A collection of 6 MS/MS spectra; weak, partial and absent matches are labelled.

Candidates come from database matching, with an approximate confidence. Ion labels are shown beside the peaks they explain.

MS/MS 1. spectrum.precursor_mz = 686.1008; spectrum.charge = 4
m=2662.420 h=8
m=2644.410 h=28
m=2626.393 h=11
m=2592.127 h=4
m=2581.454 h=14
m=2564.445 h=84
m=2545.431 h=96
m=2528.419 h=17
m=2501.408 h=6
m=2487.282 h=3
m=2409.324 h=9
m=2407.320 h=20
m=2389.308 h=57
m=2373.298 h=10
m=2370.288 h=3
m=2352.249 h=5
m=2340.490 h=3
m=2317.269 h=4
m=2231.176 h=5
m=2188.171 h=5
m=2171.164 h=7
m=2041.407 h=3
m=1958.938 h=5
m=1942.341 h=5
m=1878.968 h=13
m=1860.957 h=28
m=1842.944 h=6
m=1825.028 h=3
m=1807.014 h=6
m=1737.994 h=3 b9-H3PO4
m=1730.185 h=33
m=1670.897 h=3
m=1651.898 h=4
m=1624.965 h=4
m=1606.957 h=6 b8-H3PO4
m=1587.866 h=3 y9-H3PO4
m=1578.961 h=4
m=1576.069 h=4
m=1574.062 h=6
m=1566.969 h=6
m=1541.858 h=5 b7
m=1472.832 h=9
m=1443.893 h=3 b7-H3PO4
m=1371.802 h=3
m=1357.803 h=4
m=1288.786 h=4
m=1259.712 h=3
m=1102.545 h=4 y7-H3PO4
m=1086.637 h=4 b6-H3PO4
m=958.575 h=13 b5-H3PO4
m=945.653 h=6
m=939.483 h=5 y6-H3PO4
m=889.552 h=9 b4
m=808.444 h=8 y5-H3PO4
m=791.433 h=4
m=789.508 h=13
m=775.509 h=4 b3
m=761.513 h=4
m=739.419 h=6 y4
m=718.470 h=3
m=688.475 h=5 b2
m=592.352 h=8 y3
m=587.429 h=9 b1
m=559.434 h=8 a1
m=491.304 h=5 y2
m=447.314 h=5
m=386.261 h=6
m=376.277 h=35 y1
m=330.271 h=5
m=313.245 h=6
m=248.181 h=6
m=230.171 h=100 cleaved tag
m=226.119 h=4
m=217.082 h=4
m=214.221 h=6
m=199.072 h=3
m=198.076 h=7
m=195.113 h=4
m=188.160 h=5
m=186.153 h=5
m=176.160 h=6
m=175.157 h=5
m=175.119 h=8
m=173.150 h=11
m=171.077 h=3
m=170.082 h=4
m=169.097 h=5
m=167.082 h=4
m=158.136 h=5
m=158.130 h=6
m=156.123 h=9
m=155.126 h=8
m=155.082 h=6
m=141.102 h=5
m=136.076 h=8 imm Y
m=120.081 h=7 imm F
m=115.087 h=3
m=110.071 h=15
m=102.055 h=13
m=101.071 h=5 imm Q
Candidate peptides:
#1 (+229.16)-K(+229.16)TSNS(+79.97)QK(+229.16)YMS(+79.97)FTDK(+229.16): secure, 99%
Chemical formula: C103[13C]16H195N23[15N]4O39P2S | Calculated mass: 2740.3720 Da | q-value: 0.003 | Stretches of unproven order: S5-K7, Y8-S10

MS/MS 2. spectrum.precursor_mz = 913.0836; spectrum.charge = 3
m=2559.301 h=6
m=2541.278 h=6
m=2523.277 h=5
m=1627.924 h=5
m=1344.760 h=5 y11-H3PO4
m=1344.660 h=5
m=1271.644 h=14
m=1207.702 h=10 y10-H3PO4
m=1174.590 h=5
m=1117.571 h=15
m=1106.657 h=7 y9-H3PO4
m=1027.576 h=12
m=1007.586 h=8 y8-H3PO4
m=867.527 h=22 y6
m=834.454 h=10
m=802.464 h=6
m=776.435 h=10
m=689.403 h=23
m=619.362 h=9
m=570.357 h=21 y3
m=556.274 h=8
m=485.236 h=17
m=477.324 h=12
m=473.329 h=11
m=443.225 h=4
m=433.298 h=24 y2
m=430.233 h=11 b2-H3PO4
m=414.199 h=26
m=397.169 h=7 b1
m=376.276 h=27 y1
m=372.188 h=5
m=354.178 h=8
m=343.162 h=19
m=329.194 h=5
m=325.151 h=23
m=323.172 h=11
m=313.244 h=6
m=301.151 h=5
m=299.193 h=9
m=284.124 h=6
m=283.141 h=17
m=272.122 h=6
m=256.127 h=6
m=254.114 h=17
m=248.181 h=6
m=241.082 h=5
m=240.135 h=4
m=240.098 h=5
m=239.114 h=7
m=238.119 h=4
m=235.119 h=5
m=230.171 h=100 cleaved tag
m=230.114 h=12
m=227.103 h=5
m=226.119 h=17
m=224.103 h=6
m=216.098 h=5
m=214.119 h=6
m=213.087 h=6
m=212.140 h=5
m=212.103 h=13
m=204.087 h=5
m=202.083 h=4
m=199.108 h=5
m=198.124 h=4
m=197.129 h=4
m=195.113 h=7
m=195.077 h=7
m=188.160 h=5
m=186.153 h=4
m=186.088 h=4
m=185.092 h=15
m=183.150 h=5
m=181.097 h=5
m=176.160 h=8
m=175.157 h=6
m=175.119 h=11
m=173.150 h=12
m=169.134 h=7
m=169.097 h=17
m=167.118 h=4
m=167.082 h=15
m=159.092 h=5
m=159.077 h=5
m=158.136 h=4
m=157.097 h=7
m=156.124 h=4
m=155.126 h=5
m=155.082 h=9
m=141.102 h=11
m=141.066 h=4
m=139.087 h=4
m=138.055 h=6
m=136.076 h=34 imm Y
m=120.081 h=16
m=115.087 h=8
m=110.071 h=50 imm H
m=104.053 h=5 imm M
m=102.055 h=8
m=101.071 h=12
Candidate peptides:
#1 (+229.16)-S(+79.97)MPSMGYMTHTVS(+79.97)APSLHGK(+229.16): probable, 90%
Chemical formula: C106[13C]8H185N27[15N]2O38P2S3 | Calculated mass: 2736.2282 Da | Stretches of unproven order: M2-A14, P15-L17

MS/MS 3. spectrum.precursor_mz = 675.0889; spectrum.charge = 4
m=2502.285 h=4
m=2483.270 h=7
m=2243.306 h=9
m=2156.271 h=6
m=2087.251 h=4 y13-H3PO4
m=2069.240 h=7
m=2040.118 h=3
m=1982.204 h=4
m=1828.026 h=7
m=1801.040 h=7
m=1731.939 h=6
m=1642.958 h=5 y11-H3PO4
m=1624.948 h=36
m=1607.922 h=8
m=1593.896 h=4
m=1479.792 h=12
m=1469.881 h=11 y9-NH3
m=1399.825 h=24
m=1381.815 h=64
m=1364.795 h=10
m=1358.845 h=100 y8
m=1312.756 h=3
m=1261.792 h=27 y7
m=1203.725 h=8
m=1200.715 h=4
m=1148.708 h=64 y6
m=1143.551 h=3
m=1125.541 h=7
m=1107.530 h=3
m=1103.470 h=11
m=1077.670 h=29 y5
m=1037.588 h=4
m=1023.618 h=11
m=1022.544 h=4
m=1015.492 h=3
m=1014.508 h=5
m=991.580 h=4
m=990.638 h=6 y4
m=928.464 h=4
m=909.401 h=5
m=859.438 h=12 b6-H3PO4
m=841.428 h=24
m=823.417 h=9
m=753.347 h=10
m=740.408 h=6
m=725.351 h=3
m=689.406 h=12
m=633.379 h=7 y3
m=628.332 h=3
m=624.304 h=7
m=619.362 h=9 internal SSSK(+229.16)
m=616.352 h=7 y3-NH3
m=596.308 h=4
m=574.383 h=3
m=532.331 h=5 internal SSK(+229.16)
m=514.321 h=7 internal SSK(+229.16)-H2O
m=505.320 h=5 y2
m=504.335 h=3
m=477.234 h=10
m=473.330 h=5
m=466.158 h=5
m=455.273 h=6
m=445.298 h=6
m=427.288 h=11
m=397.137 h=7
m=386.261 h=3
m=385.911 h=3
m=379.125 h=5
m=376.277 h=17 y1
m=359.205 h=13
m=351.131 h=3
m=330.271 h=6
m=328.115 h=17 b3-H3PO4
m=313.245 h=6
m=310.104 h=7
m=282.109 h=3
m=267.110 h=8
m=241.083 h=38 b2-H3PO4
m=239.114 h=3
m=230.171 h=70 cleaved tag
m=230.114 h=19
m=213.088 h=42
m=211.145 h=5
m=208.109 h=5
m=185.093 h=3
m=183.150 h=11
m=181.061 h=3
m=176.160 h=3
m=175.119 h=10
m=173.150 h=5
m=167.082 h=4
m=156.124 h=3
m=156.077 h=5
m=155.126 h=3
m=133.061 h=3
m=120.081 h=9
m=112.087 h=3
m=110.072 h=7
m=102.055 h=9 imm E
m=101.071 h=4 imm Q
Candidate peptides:
#1 (+42.01)-S(+79.97)ESSSK(+229.16)SS(+79.97)QPLASK(+229.16)QEK(+229.16): uncertain, 40%
#2 (+42.01)-S(+79.97)ESSSK(+229.16)S(+79.97)SQPLASK(+229.16)QEK(+229.16): outside chance, 20%
#3 (+42.01)-SES(+79.97)SSK(+229.16)SS(+79.97)QPLASK(+229.16)QEK(+229.16): outside chance, 10%
#4 (+42.01)-SESSS(+79.97)K(+229.16)SS(+79.97)QPLASK(+229.16)QEK(+229.16): outside chance, 5%
The peaks do not settle the modification site.

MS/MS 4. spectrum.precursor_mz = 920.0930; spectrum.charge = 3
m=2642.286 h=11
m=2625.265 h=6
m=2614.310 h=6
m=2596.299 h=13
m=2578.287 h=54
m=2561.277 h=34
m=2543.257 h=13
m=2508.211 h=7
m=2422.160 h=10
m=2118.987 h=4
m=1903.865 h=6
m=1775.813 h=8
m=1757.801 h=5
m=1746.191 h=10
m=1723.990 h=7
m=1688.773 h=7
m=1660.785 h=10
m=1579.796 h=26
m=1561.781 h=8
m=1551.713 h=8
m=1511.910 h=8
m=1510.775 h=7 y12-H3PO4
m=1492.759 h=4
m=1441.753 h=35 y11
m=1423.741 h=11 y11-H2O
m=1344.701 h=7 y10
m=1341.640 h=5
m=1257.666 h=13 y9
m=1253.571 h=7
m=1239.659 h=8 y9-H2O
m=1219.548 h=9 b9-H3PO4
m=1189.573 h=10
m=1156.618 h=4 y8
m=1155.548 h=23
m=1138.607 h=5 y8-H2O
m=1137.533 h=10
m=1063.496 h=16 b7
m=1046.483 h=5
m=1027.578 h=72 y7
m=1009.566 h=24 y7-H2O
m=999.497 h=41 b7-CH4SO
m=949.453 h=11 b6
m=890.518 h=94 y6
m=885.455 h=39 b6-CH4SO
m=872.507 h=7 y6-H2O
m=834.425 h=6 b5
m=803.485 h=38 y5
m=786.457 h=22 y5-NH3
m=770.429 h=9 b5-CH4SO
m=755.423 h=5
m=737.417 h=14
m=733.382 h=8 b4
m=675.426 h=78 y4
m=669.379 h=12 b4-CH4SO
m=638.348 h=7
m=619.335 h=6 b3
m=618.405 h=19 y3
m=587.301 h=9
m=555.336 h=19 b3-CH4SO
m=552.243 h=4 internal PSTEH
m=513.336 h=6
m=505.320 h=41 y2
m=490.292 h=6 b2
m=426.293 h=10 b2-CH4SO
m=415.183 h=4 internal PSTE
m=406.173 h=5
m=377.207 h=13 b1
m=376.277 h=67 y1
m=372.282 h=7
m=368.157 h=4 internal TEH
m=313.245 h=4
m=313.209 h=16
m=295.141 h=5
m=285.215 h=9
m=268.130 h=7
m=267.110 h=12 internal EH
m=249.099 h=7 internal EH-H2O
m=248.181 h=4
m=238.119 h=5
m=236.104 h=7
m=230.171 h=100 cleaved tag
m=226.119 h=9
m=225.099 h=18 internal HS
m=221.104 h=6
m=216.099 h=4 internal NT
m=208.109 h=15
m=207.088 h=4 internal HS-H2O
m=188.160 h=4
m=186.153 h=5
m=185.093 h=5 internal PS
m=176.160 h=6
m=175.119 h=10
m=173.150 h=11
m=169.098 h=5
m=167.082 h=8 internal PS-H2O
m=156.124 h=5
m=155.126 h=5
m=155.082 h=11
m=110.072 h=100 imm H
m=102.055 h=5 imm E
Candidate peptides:
#1 (+229.16)-M(+15.99)LENTDNSS(+79.97)PSTEHSQGLEK(+229.16): probable, 90%
#2 (+229.16)-M(+15.99)LENTDNS(+79.97)SPSTEHSQGLEK(+229.16): outside chance, 5%
The peaks do not settle the modification site.
Chemical formula: C104[13C]8H183N28[15N]2O46PS | Calculated mass: 2757.2570 Da | Stretches of unproven order: S8-S9

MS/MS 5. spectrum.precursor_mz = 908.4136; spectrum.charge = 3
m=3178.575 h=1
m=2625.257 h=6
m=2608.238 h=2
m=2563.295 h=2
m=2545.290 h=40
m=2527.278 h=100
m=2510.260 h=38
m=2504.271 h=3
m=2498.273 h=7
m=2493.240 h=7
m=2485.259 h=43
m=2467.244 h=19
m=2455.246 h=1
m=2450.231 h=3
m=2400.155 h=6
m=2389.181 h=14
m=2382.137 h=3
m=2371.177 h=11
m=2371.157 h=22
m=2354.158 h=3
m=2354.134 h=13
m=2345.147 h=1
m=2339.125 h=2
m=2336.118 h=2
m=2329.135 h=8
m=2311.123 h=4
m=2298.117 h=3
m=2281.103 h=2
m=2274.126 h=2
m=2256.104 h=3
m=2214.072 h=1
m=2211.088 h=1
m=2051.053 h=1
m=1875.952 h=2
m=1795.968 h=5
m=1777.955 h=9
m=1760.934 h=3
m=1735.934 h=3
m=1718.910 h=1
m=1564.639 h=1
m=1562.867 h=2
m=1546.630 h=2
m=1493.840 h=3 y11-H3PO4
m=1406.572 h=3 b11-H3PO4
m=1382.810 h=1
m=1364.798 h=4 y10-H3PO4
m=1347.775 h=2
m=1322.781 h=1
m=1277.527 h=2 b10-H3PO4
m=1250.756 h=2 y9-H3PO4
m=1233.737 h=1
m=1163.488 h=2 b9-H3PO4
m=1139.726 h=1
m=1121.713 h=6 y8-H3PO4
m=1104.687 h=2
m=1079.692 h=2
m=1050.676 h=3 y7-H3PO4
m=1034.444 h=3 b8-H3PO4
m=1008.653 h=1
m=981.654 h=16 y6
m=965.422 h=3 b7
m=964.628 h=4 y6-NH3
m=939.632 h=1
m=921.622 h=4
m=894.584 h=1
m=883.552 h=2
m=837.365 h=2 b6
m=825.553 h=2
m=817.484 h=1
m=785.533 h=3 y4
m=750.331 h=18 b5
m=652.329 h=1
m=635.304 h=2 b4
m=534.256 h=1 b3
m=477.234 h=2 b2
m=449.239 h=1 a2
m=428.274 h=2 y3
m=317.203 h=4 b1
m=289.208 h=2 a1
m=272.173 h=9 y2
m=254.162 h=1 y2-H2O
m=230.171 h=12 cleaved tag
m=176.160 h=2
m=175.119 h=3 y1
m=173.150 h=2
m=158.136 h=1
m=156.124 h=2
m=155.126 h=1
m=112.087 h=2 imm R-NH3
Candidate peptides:
#1 (+229.16)-SC(+57.02)GTDSQS(+79.97)ENEAS(+79.97)PVK(+229.16)RPR: secure, 98%
Chemical formula: C98[13C]8H179N31[15N]2O44P2S | Calculated mass: 2722.2189 Da | Stretches of unproven order: S8-S13, P14-V15

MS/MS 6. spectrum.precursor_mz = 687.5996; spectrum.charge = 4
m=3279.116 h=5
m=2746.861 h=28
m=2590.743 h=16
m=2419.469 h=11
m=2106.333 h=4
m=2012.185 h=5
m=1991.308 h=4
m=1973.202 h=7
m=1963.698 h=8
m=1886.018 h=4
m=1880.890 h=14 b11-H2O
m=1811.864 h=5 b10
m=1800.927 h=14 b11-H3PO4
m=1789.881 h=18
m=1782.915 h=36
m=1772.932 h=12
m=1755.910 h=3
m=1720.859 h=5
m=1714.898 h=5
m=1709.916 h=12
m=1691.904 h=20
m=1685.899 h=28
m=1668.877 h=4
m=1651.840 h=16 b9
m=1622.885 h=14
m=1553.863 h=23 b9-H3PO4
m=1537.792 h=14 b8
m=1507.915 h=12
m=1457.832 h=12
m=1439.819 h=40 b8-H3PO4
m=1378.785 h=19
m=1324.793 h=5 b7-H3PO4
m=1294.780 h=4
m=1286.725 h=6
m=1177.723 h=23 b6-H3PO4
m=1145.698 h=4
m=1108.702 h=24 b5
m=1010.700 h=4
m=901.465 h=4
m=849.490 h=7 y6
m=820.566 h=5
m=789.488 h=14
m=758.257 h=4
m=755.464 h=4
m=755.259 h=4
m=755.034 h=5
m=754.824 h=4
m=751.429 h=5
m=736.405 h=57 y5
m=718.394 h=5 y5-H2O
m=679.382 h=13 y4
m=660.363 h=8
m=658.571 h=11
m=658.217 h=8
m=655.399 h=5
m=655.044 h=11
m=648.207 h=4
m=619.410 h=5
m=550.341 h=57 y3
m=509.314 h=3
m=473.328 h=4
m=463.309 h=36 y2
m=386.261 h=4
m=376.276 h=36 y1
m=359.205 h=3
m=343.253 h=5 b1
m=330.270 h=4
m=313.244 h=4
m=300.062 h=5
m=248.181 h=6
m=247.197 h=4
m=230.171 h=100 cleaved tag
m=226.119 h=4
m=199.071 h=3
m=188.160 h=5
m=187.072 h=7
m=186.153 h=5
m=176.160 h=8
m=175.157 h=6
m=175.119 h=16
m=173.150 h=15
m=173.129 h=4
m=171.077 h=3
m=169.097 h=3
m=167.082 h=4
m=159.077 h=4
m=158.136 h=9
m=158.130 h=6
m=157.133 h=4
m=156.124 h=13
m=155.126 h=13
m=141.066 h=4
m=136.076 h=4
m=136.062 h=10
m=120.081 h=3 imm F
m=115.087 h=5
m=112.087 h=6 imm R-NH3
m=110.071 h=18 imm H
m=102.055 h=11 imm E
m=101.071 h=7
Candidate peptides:
#1 (+229.16)-LHK(+229.16)RDS(+79.97)FDNC(+57.02)SLGESSK(+229.16): secure, 98%
Chemical formula: C105[13C]12H191N29[15N]3O39PS | Calculated mass: 2746.3718 Da | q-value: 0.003 | Stretches of unproven order: H2-D5, S6-D8

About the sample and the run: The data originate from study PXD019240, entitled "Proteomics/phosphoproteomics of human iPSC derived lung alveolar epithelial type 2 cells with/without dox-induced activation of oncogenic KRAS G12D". Organism(s): Homo sapiens. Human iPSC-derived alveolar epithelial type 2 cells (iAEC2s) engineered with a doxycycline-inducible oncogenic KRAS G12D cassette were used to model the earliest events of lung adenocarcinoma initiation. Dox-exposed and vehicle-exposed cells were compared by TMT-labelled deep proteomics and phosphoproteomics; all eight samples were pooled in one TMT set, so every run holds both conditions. The protease used was trypsin. The instrument in this experiment was Q Exactive HF-X. Multiply charged fragments may be listed at their singly charged m/z, since the data were charge-deconvoluted.